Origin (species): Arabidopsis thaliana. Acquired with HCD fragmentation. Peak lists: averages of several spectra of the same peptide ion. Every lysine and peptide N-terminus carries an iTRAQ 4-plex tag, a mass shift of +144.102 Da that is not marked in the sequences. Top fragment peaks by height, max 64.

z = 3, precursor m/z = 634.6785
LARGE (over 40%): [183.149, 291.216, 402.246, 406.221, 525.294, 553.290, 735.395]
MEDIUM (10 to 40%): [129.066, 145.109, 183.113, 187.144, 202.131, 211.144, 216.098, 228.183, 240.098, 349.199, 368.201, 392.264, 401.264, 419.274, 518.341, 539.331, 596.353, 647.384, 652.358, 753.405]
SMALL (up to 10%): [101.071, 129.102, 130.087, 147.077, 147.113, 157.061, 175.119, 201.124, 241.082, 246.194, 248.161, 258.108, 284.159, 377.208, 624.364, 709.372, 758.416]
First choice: GFGFVTLSSSQEVQK (confident)
Modifications: only the fixed ones | Organism: Arabidopsis thaliana
Ion assignments: 101.071 = imm. Q; 145.109 = intact tag; 183.113 = int VT-H2O; 201.124 = int VT; 202.131 = b1; 216.098 = int SQ; 240.098 = int QE-H2O; 258.108 = int QE; 291.216 = y1; 349.199 = b2; 401.264 = y2-H2O; 402.246 = y2-NH3; 406.221 = b3; 419.274 = y2; 518.341 = y3; 525.294 = a4; 553.290 = b4; 624.364 = a5; 647.384 = y4; 652.358 = b5; 735.395 = b6-H2O; 753.405 = b6; 758.416 = y5-NH3